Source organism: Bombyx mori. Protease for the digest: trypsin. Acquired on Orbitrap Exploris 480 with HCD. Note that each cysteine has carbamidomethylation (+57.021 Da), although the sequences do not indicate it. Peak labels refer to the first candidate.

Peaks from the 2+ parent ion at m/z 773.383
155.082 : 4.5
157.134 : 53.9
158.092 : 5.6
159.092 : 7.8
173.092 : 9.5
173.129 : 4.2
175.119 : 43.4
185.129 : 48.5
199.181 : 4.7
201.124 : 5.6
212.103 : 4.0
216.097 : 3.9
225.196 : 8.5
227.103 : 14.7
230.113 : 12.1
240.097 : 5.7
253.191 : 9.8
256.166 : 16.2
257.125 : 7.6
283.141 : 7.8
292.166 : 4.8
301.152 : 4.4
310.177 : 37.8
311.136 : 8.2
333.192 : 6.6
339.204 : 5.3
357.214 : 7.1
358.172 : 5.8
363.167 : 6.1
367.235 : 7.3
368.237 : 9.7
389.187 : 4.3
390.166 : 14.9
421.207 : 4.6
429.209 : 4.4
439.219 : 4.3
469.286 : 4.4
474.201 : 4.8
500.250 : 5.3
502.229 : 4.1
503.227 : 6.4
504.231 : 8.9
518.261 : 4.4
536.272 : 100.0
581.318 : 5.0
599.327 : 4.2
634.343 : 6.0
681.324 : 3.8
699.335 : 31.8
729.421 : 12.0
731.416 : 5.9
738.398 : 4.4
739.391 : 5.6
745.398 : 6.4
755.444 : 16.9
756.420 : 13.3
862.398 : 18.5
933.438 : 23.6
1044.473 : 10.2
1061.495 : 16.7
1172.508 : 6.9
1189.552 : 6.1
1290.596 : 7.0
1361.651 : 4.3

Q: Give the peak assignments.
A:
- 310.177: y2+
- 439.219: y3+
- 536.272: y4+
- 699.335: y5+
- 862.398: y6+
- 933.438: y7+
- 1061.495: y8+
- 1189.552: y9+
- 1290.596: y10+
- 1361.651: y11+
- 681.324: y11++
- 185.129: b2+
- 256.166: b3+
- 357.214: b4+
- 292.166: y2-H2O+
- 421.207: y3-H2O+
- 518.261: y4-H2O+
- 1044.473: y8-NH3+
- 339.204: b4-H2O+
- 157.134: a2+
- 155.082: int AT-H2O
- 173.092: int AT
- 212.103: int TQ-H2O
- 227.103: int PE
- 230.113: int TQ
- 257.125: int QQ
- 283.141: int ATQ-H2O
- 301.152: int ATQ
- 358.172: int TQQ
- 363.167: int QAY
- 390.166: int YPE
- 429.209: int ATQQ

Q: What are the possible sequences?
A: ALATQQAYYPEYK
Certainty: very strong

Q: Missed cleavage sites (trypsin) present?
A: It has none.